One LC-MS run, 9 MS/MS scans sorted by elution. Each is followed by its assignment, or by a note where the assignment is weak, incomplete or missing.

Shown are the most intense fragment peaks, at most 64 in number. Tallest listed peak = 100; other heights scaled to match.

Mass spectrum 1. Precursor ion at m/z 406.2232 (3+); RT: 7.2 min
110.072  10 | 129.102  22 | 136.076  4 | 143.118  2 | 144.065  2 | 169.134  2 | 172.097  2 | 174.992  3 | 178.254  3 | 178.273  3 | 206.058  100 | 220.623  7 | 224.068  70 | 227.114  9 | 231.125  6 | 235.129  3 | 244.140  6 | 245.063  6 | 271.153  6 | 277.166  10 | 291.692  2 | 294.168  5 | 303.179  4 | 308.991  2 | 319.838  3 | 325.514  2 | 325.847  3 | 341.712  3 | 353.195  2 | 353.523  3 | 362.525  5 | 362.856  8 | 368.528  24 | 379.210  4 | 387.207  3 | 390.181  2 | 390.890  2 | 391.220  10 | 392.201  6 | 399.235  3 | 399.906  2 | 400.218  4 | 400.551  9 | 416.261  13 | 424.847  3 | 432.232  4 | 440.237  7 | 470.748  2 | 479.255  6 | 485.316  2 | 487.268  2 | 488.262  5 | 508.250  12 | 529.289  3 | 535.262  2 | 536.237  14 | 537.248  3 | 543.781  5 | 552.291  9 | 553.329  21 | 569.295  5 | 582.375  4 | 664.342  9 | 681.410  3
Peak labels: 110.072 -> imm(H) | 136.076 -> imm(Y) | 227.114 -> b2-NH3 | 244.140 -> b2 | 277.166 -> y4^2 | 379.210 -> a3 | 390.181 -> b3-NH3 | 392.201 -> b6-H2O^2 | 399.235 -> y3-NH3 | 400.218 -> parent-H2O^3 | 400.551 -> parent-NH3^3 | 416.261 -> y3 | 470.748 -> b7-NH3^2 | 479.255 -> b7^2 | 487.268 -> y7^2 | 508.250 -> a4 | 536.237 -> b4 | 553.329 -> y4 | 664.342 -> b5 | 681.410 -> y5
Call: SRYEKHRQL
Probability correct: 90%
Theoretical neutral mass: 1215.6473 Da
Precursor mass error: +0.4 ppm
Bonds covered: 5 of 8
Species: Homo sapiens

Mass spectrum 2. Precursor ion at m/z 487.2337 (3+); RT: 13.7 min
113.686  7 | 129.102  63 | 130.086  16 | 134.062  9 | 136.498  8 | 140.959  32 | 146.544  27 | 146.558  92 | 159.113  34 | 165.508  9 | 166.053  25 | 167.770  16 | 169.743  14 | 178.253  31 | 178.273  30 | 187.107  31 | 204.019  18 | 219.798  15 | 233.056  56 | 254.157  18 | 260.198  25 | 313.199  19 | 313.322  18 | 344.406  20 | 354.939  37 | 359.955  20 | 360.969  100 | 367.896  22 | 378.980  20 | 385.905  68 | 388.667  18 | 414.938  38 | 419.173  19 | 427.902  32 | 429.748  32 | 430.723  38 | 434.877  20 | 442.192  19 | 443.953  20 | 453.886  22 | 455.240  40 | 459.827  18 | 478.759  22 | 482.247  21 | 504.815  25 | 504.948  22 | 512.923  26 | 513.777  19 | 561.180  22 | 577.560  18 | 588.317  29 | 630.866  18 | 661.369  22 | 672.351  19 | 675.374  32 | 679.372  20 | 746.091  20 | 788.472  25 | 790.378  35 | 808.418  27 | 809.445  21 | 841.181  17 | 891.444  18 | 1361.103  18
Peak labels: none
Call: none found

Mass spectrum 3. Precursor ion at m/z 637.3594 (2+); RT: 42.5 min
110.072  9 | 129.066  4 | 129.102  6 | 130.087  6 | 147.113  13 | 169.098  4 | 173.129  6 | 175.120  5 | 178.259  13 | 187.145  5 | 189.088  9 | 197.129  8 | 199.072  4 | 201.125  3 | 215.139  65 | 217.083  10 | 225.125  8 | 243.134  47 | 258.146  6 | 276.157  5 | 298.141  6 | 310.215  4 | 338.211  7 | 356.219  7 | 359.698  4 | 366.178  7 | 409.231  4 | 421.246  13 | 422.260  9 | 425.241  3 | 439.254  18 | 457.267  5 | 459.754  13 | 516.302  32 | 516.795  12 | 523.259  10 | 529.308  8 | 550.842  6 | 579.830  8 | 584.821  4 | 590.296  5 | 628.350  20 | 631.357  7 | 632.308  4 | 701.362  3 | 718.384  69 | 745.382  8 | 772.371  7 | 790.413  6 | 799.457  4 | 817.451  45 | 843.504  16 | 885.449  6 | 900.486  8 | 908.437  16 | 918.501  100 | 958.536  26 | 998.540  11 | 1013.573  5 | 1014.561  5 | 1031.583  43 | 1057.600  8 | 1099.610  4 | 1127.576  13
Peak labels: 129.102 -> y1-H2O | 130.087 -> y1-NH3 | 147.113 -> y1 | 173.129 -> int. TV-CO | 201.125 -> int. TV | 215.139 -> a2 | 225.125 -> b2-H2O | 243.134 -> b2 | 338.211 -> b3-H2O | 356.219 -> b3 | 359.698 -> y7^2 | 409.231 -> y8^2 | 439.254 -> b4-H2O | 457.267 -> b4 | 459.754 -> y9^2 | 516.302 -> y10^2 | 628.350 -> parent-H2O^2 | 631.357 -> y6 | 701.362 -> y7-NH3 | 718.384 -> y7 | 817.451 -> y8 | 900.486 -> y9-H2O | 918.501 -> y9 | 1013.573 -> y10-H2O | 1014.561 -> y10-NH3 | 1031.583 -> y10
Call: EIITVSDGRGVK
Probability correct: 98%
Theoretical neutral mass: 1272.7038 Da
Precursor mass error: +0.4 ppm
Bonds covered: 6 of 11
Species: Homo sapiens
Apparently also in the isolation window: DTVDGQRILEK/2 at m/z 637.34, with 217.083 -> b2 | 276.157 -> y2 | 843.504 -> y7 | 885.449 -> b8 | 958.536 -> y8 | 1057.600 -> y9 | 1127.576 -> b10

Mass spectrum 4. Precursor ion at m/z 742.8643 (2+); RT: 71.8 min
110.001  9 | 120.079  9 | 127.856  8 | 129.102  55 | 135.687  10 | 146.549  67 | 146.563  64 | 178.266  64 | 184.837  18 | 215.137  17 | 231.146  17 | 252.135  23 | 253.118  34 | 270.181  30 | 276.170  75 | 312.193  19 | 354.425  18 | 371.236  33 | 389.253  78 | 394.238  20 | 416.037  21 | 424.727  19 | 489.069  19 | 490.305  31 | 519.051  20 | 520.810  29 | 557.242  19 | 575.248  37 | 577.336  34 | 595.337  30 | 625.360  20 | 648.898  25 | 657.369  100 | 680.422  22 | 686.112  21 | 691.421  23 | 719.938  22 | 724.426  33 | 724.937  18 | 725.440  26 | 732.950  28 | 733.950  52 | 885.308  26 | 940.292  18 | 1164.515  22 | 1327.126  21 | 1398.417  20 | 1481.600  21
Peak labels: none
Call: none found

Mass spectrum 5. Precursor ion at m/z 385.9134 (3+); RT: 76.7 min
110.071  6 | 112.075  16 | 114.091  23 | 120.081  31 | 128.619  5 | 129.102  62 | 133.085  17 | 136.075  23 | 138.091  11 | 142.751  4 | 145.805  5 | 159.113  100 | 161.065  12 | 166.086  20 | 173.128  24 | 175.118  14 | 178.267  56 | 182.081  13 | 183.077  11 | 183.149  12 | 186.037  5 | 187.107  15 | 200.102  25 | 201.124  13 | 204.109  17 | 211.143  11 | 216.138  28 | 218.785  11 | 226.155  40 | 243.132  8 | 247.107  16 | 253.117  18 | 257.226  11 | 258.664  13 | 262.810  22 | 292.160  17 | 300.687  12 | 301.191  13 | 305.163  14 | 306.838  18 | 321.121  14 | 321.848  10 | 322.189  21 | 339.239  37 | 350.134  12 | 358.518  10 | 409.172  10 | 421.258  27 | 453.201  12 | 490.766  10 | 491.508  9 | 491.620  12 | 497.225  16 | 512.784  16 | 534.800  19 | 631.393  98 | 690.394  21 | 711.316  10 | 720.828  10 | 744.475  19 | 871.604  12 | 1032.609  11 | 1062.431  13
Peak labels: 120.081 -> imm(F) | 159.113 -> a2 | 175.118 -> y1 | 187.107 -> b2 | 305.163 -> y2-NH3 | 322.189 -> y2 | 339.239 -> int. PKI | 421.258 -> y3 | 631.393 -> y5 | 744.475 -> y6
Call: SVPKIPLVFR
Probability correct: 98%
Theoretical neutral mass: 1154.7176 Da
Precursor mass error: +0.7 ppm
Bonds covered: 6 of 9
Species: Homo sapiens

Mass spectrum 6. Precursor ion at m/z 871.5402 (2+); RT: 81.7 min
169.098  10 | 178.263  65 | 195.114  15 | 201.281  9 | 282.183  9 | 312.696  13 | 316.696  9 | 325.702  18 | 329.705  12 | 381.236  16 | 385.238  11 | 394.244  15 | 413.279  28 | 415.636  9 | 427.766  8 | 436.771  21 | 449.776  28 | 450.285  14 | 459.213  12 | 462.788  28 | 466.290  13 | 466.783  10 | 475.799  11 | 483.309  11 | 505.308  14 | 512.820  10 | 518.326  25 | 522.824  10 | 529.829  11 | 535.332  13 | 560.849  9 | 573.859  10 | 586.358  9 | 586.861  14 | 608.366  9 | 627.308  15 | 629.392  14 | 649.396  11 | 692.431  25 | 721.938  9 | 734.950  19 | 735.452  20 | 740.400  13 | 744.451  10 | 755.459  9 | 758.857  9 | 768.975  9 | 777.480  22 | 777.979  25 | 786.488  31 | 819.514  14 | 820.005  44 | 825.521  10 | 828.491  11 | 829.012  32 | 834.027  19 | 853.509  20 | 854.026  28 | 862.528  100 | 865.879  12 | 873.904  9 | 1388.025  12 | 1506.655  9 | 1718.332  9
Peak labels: none
Call: no peptide assigned

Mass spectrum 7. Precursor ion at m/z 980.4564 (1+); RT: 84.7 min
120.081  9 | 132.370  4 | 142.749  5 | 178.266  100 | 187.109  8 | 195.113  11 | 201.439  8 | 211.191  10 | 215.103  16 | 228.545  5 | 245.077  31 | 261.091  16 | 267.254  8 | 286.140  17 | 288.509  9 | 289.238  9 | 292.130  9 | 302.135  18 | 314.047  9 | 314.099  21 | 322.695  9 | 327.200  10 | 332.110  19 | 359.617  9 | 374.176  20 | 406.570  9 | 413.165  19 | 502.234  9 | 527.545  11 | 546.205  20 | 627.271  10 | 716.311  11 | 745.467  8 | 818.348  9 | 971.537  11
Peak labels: 120.081 -> imm(F) | 245.077 -> b2 | 286.140 -> int. DVA | 302.135 -> int. SVD | 332.110 -> b3 | 413.165 -> b4-H2O | 546.205 -> b5 | 627.271 -> b6-H2O | 716.311 -> b7
Call: DESVDVAVF
Probability correct: 90%
Theoretical neutral mass: 979.4498 Da
Precursor mass error: -0.7 ppm
Bonds covered: 4 of 8
Species: Homo sapiens

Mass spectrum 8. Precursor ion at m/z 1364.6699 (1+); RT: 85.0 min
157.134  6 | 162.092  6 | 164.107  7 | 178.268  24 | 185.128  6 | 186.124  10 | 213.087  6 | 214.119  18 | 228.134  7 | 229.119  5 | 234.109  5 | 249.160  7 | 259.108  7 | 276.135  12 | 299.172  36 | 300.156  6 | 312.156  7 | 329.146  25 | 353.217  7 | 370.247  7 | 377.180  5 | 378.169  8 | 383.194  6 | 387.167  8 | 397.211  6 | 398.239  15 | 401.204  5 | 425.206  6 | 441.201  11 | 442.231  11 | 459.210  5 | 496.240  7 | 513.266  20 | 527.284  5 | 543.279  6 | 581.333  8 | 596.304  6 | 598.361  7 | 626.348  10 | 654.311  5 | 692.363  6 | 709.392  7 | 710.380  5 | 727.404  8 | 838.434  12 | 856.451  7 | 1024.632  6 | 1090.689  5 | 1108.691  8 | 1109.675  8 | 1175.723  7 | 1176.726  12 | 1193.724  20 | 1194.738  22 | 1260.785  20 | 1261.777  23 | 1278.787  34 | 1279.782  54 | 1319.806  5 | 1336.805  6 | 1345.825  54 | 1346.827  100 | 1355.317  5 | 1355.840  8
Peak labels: 157.134 -> a2 | 185.128 -> b2 | 234.109 -> y2 | 299.172 -> b3 | 370.247 -> a4 | 398.239 -> b4 | 513.266 -> b5 | 598.361 -> a6 | 626.348 -> b6 | 709.392 -> b7-H2O | 710.380 -> b7-NH3 | 727.404 -> b7 | 838.434 -> b8-H2O | 856.451 -> b8
Call: ALNVDLTEFQTN
Probability correct: 98%
Theoretical neutral mass: 1363.6620 Da
Precursor mass error: +0.5 ppm
Bonds covered: 8 of 11

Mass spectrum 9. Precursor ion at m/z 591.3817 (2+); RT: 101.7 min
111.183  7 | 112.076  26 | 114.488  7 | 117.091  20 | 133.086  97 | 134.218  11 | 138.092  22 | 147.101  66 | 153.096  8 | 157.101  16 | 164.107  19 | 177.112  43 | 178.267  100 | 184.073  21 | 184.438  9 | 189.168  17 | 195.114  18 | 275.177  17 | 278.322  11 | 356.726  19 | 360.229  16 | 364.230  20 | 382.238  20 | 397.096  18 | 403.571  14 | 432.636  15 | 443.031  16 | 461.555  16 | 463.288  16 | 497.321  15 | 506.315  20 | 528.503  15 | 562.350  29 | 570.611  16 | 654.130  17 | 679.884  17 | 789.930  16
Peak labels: none
Call: not identified

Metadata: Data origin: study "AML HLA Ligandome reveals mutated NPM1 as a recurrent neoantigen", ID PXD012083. Sample origin: Homo sapiens. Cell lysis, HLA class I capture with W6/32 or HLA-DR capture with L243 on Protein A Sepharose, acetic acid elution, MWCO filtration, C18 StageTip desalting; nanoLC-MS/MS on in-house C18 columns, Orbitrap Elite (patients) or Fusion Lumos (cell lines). Sample details: clinical group: acute myeloid leukemia; extract: HLA-bound peptides (immunoprecipitation). No digest: the peptides were measured without adding a protease. Fragmentation = HCD.